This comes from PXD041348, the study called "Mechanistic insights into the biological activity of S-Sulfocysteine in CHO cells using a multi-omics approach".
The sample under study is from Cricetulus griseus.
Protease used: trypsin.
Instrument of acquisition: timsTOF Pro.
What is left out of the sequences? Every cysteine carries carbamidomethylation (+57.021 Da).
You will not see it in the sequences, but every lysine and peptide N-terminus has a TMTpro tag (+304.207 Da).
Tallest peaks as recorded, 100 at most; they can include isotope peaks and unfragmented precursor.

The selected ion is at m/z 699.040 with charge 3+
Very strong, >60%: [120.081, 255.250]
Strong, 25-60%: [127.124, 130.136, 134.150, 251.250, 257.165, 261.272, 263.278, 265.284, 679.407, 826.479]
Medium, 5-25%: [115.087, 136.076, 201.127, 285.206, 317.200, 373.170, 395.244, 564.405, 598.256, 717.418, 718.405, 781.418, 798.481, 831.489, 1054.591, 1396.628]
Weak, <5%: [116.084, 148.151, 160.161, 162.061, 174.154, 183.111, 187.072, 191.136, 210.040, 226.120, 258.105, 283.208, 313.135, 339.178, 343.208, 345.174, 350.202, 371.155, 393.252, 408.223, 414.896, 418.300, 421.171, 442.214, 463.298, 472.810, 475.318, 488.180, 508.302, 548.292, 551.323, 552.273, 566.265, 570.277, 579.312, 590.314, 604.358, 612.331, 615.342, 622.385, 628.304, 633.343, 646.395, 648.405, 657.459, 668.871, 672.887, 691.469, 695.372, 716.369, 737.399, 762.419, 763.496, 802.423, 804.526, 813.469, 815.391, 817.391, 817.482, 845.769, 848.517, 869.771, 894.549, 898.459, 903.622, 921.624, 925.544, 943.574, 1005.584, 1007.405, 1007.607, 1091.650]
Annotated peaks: 373.170 y3, 418.300 b1, 475.318 b2, 622.385 b3, 679.407 b4, 826.479 b5, 925.544 b6, 1054.591 b7, 258.105 y2-H2O, 798.481 a5, 345.174 internal GSVT, 120.081 imm. F, 127.124 reporter, 130.136 reporter, 134.150 reporter
Possible identities:
1. LGFGFVEVGSVTPQPQE - 98%
Formula: C90[13C]7H148N20[15N]2O29 | Explained intensity: 36% | Protein match: Dihydroorotate dehydrogenase (quinone), mitochondrial (Dhodh, G3HAH3) | Location: 110-126 | Taxon: Cricetulus griseus | Cleavage: one end was not made by the enzyme